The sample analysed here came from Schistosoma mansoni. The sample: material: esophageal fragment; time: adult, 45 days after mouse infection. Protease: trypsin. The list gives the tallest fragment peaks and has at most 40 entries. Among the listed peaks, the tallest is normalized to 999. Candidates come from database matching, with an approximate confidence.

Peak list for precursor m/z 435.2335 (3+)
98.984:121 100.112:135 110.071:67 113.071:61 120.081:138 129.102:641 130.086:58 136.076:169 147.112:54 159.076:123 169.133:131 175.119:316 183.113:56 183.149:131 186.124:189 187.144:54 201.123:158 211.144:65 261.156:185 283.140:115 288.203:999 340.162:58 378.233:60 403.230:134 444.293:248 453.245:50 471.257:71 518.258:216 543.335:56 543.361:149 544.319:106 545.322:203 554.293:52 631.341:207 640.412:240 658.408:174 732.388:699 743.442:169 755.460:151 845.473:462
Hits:
#1 TGDGKITLDDLR (confident)
Mods: none; Error: +0.6 ppm; Bonds covered: 8 of 11; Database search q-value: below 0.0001; From protein: Calcyphosine/tpp, putative (C4Q2F2); Position in protein: 126-137; Protein's organism: Schistosoma mansoni; Observed mass: 1302.679 Da; Stretches of unproven order: T1-G2, D3-K5
Peak identities: b(2) = 159.076, y(1) = 175.119, GK internal = 186.124, y(2) = 288.203, y(3) = 403.230, y(4) = 518.258, b(6)-H2O = 554.293, y(5) = 631.341, y(6) = 732.388, y(7) = 845.473